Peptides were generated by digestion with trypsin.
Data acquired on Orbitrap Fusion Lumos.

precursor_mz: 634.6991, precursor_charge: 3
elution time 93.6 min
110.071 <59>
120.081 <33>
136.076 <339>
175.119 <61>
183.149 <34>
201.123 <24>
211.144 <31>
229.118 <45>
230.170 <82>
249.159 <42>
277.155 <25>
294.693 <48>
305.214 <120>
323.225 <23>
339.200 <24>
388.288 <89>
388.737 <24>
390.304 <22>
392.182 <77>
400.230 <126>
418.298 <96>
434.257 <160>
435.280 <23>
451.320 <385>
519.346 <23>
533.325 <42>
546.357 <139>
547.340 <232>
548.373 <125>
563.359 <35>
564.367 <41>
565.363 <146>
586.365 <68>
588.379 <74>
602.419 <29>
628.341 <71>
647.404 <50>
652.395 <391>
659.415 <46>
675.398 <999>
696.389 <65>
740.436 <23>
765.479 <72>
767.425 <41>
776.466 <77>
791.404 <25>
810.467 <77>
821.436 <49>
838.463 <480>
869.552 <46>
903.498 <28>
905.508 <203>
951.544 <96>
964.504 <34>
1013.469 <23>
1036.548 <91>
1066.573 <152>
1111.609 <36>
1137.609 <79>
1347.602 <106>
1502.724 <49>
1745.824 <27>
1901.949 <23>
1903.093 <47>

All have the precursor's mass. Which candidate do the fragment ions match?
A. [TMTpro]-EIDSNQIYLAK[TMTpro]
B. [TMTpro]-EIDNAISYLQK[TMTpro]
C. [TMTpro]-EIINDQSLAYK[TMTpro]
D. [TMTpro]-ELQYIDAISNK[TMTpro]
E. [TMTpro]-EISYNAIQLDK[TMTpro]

[TMTpro]-ELQYIDAISNK[TMTpro], listed as D.

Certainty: 0.99
Fragment matches: 136.08: imm(Y); 201.12: internal IS; 229.12: internal ID; 249.16: internal YI-CO; 277.16: internal YI; 305.21: cleaved tag; 392.18: internal YID; 434.26: b1; 451.32: y1; 519.35: a2; 547.34: b2; 565.36: y2; 647.40: a3; 652.40: y3; 675.40: b3; 765.48: y4; 810.47: a4; 821.44: b4-NH3; 838.46: b4; 951.54: b5; 1066.57: b6; 1137.61: b7